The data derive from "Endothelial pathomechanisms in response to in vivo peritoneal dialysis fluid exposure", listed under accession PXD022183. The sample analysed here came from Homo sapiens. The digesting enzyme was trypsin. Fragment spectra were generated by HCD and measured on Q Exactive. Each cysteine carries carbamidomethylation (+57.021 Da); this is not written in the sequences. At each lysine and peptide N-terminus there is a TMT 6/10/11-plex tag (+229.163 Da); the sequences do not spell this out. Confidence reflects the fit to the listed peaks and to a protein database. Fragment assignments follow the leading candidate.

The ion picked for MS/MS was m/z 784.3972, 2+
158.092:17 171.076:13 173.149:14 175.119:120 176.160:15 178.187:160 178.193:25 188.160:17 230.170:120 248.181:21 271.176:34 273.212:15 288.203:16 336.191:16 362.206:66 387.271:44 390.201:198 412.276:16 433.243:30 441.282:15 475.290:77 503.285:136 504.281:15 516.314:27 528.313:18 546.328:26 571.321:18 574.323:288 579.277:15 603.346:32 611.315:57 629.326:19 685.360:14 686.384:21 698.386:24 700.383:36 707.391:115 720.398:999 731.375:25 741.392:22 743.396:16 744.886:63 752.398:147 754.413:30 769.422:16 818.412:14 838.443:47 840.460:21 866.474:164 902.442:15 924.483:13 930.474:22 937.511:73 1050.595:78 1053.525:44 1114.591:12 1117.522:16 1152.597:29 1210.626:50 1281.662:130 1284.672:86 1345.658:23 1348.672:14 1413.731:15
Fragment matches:
158.092	y1-NH3
175.119	y1
230.170	tag ion
271.176	y2-NH3
288.203	y2
362.206	a1
387.271	y3
390.201	b1
475.290	a2
503.285	b2
516.314	y4
546.328	a3
574.323	b3
603.346	y5
686.384	y6-CH4SO
752.398	prec-CH4SO^2+
754.413	b5-CH4SO
818.412	b5
930.474	y8-CH4SO
1114.591	y10-CH4SO
1117.522	b8-CH4SO
Rank 1: CLAPM[+15.9949]M[+15.9949]SEVIR (99%)
Calculated monoisotopic mass: 1566.7771 Da
Error: +1.8 ppm
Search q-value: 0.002
Source protein: Trifunctional enzyme subunit alpha, mitochondrial (HADHA, P40939)
Residues: 550-560
Organism: Homo sapiens
Measured neutral mass: 1566.780 Da